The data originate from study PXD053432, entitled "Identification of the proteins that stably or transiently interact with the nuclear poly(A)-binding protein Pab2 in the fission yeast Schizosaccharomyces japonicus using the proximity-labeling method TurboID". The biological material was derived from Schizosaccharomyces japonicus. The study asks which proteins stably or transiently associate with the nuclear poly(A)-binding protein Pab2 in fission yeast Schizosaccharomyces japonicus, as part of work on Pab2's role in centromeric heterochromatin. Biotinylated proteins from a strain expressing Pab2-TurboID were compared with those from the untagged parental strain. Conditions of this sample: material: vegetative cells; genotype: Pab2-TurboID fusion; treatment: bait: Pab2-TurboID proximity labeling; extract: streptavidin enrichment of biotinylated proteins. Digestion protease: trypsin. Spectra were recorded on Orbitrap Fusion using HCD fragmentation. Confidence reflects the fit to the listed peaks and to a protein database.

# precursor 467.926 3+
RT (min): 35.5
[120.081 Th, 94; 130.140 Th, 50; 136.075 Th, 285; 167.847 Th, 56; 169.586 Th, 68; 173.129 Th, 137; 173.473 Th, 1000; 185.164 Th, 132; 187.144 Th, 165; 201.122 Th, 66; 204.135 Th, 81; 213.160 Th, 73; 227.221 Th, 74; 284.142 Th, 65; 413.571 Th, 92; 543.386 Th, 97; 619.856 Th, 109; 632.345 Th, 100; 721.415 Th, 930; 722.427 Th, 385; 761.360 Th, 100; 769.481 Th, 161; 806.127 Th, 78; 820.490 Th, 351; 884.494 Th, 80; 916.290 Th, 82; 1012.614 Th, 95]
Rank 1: YPEKDPELLLGK (prob. 99%)
Modifications: none; Formula: C65H104N14O20; Calculated mass: 1400.7551 Da; Cleavages seen: 5 of 11; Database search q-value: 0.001; Source protein: RNA-binding protein (hrb1, B6JY70); Neutral mass: 1400.756 Da; Order not fixed by the main ion series: P2-E3, K4-D5, P6-E7, G11-K12
Annotated peaks: y2+ (204.14), y5+ (543.39), y7+ (769.48), y9+ (1012.61), y11++ (619.86), y11+++ (413.57), immonium Y (136.08)